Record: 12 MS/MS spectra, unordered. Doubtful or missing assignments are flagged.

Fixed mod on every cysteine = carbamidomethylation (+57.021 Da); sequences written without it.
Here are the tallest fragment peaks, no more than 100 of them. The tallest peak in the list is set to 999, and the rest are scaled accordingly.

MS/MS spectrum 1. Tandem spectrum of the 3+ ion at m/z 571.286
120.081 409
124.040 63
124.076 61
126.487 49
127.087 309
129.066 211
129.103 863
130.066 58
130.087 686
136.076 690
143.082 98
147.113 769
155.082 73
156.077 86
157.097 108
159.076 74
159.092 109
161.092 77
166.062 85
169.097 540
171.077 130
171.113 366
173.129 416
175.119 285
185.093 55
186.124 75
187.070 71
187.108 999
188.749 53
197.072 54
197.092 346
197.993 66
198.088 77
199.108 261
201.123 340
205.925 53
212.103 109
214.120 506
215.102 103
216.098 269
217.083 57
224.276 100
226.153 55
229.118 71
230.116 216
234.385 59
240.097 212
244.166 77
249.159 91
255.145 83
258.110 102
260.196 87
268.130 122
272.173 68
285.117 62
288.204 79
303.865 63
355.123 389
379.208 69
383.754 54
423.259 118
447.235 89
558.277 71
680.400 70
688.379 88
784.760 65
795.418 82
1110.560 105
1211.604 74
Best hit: not identified

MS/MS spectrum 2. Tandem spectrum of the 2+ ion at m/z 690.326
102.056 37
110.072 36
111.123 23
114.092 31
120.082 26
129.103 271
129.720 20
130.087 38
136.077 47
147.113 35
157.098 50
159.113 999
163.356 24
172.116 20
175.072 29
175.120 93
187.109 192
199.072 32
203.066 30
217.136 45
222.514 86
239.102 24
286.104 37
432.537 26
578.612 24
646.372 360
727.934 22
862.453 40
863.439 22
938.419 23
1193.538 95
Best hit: unidentified

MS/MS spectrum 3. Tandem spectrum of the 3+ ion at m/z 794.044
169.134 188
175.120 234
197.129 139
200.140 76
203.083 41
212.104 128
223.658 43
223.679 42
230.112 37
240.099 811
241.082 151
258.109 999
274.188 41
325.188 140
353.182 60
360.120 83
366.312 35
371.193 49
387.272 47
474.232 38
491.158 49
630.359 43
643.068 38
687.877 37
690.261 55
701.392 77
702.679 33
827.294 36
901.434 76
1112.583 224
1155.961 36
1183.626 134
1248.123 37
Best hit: no peptide assigned

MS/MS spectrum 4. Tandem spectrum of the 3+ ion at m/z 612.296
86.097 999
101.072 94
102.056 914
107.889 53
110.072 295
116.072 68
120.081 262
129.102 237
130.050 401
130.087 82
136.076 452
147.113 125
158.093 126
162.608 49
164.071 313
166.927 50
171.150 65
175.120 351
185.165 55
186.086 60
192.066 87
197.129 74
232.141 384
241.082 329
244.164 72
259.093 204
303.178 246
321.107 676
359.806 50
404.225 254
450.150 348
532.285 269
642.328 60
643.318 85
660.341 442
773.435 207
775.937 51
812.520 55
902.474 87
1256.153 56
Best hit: no confident match

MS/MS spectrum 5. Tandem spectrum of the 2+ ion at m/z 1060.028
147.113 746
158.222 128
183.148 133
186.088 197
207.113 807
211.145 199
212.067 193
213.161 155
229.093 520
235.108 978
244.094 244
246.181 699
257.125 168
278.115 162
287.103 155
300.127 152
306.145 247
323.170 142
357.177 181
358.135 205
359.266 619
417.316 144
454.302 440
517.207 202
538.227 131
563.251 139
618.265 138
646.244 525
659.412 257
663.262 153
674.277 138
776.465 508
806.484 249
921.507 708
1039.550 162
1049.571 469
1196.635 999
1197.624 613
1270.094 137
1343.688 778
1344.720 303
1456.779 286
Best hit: YAANNELFFQDFSNVIVK, almost certain
Chemical formula: C99H143N23O29
Matched intensity: 73%
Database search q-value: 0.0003
Protein: Peroxidase (SMACR_04573, A0A8S8ZYY6)
Interpreted peaks:
147.113	y1
186.088	int AN
207.113	a2
213.161	int VI
229.093	int NN
235.108	b2
244.094	int NE
246.181	y2
257.125	int AAN
306.145	b3
357.177	int NEL
358.135	int NNE
359.266	y3
517.207	b5-17
538.227	int FFQD
646.244	b6-17
659.412	y6
663.262	b6
806.484	y7
921.507	y8
1049.571	y9
1196.635	y10
1343.688	y11
1456.779	y12

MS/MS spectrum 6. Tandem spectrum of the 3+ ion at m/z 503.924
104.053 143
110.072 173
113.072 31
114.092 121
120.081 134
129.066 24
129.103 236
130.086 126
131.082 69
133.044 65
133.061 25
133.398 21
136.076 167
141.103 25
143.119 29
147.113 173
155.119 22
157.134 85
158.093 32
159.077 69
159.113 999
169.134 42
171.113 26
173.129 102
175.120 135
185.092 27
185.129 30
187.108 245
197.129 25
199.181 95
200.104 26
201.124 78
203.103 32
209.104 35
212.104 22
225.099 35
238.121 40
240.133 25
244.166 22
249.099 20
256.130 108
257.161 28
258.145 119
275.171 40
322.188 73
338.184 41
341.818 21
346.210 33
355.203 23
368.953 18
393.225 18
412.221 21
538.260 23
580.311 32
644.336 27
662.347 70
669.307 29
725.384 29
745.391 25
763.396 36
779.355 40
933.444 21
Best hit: SVATTVGMTGTSAAQK, highly likely
Chemical formula: C61H108N18O24S
Matched intensity: 60%
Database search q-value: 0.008
Protein: Uncharacterized protein (SMACR_05018, A0A8S8ZZN2)
Interpreted peaks:
104.053	M immonium
129.103	y1-18
130.086	y1-17
131.082	int TG-28
143.119	int VA-28
147.113	y1
159.077	int TG
159.113	a2
171.113	int VA
173.129	int TV-28
185.092	int TT-18
187.108	b2
200.104	int AQ
201.124	int TV
203.103	int TT
240.133	b3-18
257.161	y2-18
258.145	b3
275.171	y2
346.210	y3
644.336	y7-18
662.347	y7
745.391	y8-18
763.396	y8
933.444	y10-18

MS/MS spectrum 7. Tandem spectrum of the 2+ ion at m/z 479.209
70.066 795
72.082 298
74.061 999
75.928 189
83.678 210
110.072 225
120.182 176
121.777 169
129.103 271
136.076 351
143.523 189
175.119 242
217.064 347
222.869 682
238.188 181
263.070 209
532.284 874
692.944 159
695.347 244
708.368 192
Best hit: M(+15.99)DYGSNVR, highly likely
Chemical formula: C38H60N12O15S
Matched intensity: 32%
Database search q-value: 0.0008
Protein: Maltose/galactoside acetyltransferase domain-containing protein (SMACR_08658, A0A8S8ZKL0)
Interpreted peaks:
72.082	V immonium
136.076	Y immonium
175.119	y1
263.070	b2
532.284	y5
695.347	y6

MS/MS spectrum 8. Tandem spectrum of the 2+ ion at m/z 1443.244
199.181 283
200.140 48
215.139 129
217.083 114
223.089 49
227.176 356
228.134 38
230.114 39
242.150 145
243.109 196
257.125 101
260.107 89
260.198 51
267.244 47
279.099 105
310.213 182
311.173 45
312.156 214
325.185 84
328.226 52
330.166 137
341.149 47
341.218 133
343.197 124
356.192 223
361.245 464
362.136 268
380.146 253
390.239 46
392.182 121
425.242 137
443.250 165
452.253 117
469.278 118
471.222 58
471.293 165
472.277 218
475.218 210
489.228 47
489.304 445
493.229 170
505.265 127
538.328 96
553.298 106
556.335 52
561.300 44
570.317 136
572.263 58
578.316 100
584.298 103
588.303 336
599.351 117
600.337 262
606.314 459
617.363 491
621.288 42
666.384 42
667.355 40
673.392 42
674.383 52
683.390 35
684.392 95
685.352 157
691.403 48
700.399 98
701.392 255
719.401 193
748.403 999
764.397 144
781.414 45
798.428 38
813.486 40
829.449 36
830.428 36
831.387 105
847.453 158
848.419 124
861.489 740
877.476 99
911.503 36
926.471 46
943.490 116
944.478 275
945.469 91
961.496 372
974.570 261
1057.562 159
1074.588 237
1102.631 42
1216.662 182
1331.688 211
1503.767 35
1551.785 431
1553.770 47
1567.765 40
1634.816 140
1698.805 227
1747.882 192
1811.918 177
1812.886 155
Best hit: LLYDTLQNILM(+15.99)GYDNQIIMQQTLK, almost certain
Chemical formula: C128H209N31O40S2
Matched intensity: 77%
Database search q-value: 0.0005
Protein: Biotin carboxylase (SMACR_09567, A0A8S8ZG96)
Interpreted peaks:
199.181	a2
200.140	int NI-28
215.139	int TL
217.083	int DT
227.176	b2
228.134	int NI
230.114	int QT
242.150	int LQ
243.109	int QN
257.125	int QQ
260.107	int MQ
260.198	y2
279.099	int YD
312.156	int DTL-18
325.185	int TLQ-18
330.166	int DTL
341.218	int NIL
343.197	int TLQ
356.192	int LQN
361.245	y3
362.136	int YDT-18
380.146	int YDT
390.239	b3
392.182	int LYD
469.278	int LQNI
471.222	int DNQI
471.293	y4-18
472.277	y4-17
489.304	y4
493.229	int LYDT
505.265	b4
578.316	a5
588.303	b5-18
599.351	y5-18
600.337	y5-17
606.314	b5
617.363	y5
691.403	a6
701.392	b6-18
719.401	b6
748.403	y6
829.449	b7-18
830.428	b7-17
847.453	b7
861.489	y7
943.490	b8-18
944.478	b8-17
961.496	b8
974.570	y8
1057.562	b9-17
1074.588	b9
1102.631	y9
1216.662	y10
1331.688	y11
1551.785	y13
1634.816	y14-64
1698.805	y14
1811.918	y15

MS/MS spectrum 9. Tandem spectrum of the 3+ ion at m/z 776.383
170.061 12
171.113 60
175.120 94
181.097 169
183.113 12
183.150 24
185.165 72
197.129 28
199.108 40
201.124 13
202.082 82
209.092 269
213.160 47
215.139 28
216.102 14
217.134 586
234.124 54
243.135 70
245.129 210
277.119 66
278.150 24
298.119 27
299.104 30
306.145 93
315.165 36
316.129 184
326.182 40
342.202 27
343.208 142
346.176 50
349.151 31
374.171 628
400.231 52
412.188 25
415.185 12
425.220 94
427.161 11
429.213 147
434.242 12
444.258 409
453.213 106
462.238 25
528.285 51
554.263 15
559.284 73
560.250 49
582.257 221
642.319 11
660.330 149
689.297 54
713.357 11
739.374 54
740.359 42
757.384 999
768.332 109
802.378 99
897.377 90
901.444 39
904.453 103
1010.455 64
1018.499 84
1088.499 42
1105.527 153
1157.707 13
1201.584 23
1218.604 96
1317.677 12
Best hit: (-17.03)-QPPFEWELVLSNFPTDTPAR, almost certain
Chemical formula: C109H155N25O32
Matched intensity: 95%
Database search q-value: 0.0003
Protein: CBM21 domain-containing protein (SMACR_04543, A0A8S8ZJ29)
Interpreted peaks:
171.113	int PT-28
175.120	y1
181.097	a2
183.113	int LS-18
185.165	int LV-28
199.108	int PT
201.124	int LS
202.082	int SN
209.092	b2
213.160	int LV
215.139	int EL-28
217.134	int PF-28
243.135	int EL
245.129	int PF
277.119	int FE
278.150	a3
298.119	int EW-18
306.145	b3
315.165	int LSN
316.129	int EW
326.182	y3-17
342.202	int ELV
343.208	y3
346.176	int FPT
349.151	int SNF
374.171	int PFE
415.185	int PTDT
425.220	a4
429.213	int WEL
444.258	y4
453.213	b4
462.238	int LSNF
528.285	int WELV
554.263	a5
559.284	y5
560.250	int PFEW
582.257	b5
642.319	y6-18
660.330	y6
689.297	int PFEWE
739.374	y7-18
740.359	y7-17
757.384	y7
768.332	b6
802.378	int PFEWEL
897.377	b7
904.453	y8
1010.455	b8
1018.499	y9
1088.499	y10-17
1105.527	y10
1201.584	y11-17
1218.604	y11
1317.677	y12

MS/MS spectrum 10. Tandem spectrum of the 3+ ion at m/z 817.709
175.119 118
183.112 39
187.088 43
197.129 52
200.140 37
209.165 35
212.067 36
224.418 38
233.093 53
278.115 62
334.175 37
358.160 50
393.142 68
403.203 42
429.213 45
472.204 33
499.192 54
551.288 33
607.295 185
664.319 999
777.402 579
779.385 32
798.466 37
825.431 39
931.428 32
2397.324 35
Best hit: YNDELTMTFMSNNLIGGFNNR, highly likely
Chemical formula: C105H159N29O35S2
Matched intensity: 78%
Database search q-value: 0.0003
Protein: Uncharacterized protein (SMACR_02671, A0A8S9A356)
Interpreted peaks:
175.119	y1
278.115	b2
358.160	int DEL
393.142	b3
403.203	y3
429.213	int SNNL
472.204	int NDEL
607.295	y5
664.319	y6
777.402	y7

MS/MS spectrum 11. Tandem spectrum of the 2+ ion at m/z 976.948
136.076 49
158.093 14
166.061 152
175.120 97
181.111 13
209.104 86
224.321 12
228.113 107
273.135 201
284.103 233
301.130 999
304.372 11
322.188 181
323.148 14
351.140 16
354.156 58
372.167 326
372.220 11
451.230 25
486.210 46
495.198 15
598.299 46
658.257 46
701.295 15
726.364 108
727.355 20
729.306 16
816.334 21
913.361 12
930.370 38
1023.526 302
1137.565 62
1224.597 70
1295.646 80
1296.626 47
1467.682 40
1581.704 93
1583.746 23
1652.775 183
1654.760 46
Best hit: YHANGDASNPTVQFEFR, almost certain
Chemical formula: C86H121N25O28
Matched intensity: 82%
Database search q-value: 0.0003
Protein: Major facilitator superfamily (MFS) profile domain-containing protein (SMACR_08038, A0A8S8ZRH2)
Interpreted peaks:
136.076	Y immonium
158.093	y1-17
175.120	y1
209.104	int HA
273.135	a2
301.130	b2
322.188	y2
323.148	int HAN
354.156	b3-18
372.167	b3
451.230	y3
486.210	b4
598.299	y4
658.257	b6
726.364	y5
729.306	b7
816.334	b8
913.361	b9-17
930.370	b9
1023.526	y8
1137.565	y9
1224.597	y10
1295.646	y11
1467.682	y13
1581.704	y14
1652.775	y15

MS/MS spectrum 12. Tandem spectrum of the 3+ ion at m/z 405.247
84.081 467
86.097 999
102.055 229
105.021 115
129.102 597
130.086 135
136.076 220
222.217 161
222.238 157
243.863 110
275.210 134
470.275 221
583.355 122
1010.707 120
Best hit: LRAEIENIKK, highly likely
Chemical formula: C53H96N16O16
Matched intensity: 77%
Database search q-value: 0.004
Interpreted peaks:
84.081	K-17 immonium
86.097	L/I immonium
102.055	E immonium
129.102	y1-18
130.086	y1-17
275.210	y2
470.275	b4
583.355	b5

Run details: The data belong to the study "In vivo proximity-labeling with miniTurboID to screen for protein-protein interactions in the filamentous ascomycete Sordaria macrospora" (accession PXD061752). Taxon: Sordaria macrospora. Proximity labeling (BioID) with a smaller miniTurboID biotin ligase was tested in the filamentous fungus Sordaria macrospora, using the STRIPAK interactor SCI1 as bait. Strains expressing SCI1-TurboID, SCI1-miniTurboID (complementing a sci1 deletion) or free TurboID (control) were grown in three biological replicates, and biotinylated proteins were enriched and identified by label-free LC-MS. Mycelium grown 3 days in BMM, biotin pulse; lysis, Strep-Tactin affinity capture of biotinylated proteins, SDS-PAGE, in-gel trypsin digestion, C18 StageTips; nanoLC C18 on Q Exactive HF, data-dependent top10 HCD; MaxQuant LFQ. For digestion, trypsin was used. The instrument in this experiment was Q Exactive HF. Peaks come from MaxQuant's processed lists, in which most multiply charged fragments are given as 1+.